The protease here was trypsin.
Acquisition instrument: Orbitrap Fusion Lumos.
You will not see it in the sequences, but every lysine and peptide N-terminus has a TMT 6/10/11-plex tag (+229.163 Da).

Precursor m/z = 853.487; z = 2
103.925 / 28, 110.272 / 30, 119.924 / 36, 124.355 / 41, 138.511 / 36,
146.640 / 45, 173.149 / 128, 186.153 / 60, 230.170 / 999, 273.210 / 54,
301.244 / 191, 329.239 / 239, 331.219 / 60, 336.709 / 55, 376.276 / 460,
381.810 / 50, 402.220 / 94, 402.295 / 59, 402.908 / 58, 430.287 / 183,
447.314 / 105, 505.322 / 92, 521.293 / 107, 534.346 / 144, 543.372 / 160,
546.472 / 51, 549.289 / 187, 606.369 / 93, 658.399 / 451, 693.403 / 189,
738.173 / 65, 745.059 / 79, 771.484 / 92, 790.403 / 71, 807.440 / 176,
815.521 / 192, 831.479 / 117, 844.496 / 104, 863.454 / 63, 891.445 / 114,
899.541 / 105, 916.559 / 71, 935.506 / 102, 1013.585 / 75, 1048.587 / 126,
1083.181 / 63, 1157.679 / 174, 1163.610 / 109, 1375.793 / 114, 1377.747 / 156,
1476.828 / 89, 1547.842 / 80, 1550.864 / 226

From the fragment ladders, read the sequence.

With m/z 853.487 and charge 2+, the precursor has a neutral mass of 1704.959 Da.

y series, C-terminal residue first, counted from water plus a proton (19.018):
y1 376.276: +357.258 = K(+229.16)
y2 505.322: +129.046 = E
y3 606.369: +101.047 = T
y4 693.403: +87.034 = S
y5 807.440: +114.037 = N
y6 935.506: +128.066 = Q
y7 1048.587: +113.081 = L/I
y8 1163.610: +115.023 = D
y10 1377.747: +214.137 = a gap that fits L/I + T (order open)
Mass difference, last y ion to MH+: 328.22 = V with the terminal +229.16

From a start of one proton (1.007), the b ions read from the N-terminal end:
b1 329.239: +328.232 = V with the terminal +229.16
b2 430.287: +101.048 = T
b3 543.372: +113.085 = L/I
b4 658.399: +115.027 = D
b5 771.484: +113.085 = L/I
b6 899.541: +128.057 = Q
b7 1013.585: +114.044 = N

The matched peptide is VTLDLQNSTEK, calculated mass 1704.966 Da. These steps cannot tell L from I.

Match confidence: 99%
Fragment annotation:
ion	m/z
tag ion	230.170
a1	301.244
b1	329.239
y1	376.276
a2	402.295
b2	430.287
y2	505.322
b3	543.372
y3	606.369
b4	658.399
y4	693.403
b5	771.484
y5	807.440
parent-H2O++	844.496
b6	899.541
y6	935.506
b7	1013.585
y7	1048.587
y8	1163.610
y10	1377.747